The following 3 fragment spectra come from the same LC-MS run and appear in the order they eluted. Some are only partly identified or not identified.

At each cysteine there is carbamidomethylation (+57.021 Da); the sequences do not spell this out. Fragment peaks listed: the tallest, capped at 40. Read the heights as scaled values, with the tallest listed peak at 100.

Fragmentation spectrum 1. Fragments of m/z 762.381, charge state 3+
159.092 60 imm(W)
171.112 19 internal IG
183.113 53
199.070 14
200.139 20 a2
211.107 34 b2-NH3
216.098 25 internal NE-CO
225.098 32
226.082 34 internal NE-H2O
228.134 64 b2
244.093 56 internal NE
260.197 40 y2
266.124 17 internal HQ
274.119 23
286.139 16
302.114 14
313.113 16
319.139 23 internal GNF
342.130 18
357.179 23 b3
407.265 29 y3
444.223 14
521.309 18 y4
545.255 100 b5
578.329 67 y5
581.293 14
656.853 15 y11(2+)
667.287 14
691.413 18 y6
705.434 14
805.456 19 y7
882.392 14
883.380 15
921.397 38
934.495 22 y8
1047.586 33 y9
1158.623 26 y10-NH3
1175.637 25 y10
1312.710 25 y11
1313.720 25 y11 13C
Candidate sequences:
- INESTQNWHQLENIGNFIK	near certain
Calculated monoisotopic mass: 2284.1236 Da | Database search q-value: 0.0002 | From protein: Calponin-1 (CNN1, P51911) | Protein positions: 75-93

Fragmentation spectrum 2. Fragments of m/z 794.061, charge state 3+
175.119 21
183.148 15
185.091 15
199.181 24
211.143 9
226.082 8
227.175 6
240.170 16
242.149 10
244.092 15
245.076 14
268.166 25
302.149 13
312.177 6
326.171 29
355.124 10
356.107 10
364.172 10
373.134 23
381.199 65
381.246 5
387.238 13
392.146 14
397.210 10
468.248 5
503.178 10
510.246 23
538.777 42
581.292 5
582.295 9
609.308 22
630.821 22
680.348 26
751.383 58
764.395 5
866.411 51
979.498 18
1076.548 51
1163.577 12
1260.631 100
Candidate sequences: unknown

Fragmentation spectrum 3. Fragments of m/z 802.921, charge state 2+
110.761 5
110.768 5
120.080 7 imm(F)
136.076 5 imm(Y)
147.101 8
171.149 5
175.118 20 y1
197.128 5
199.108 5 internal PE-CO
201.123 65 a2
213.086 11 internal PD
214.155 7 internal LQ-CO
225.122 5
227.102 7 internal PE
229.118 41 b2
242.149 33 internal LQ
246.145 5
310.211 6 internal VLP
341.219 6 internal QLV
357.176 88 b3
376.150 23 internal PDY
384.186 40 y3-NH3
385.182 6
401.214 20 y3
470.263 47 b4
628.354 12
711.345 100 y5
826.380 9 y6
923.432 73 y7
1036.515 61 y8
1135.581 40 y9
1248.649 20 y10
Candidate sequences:
- DLQLVLPDYFPER	near certain
Calculated monoisotopic mass: 1603.8246 Da | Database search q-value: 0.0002 | From protein: BTB/POZ domain-containing protein KCTD12 (KCTD12, Q96CX2) | Protein positions: 98-110

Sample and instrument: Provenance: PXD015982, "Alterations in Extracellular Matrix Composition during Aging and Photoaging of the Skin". Source species: Homo sapiens. Cryo-milled skin was extracted step-wise into a cellular fraction (NaCl/CHAPS), a soluble ECM fraction (chaotrope) and an insoluble ECM fraction (CNBr digest). Each fraction was digested by FASP with trypsin and analysed by nanoLC C18 120-min gradient on an LTQ Orbitrap Velos with top-20 CID. Sample conditions: material: skin, forearm (sun-exposed); extract: cellular fraction (NaCl/CHAPS). Digestion was done with trypsin. Data acquired on LTQ Orbitrap Velos.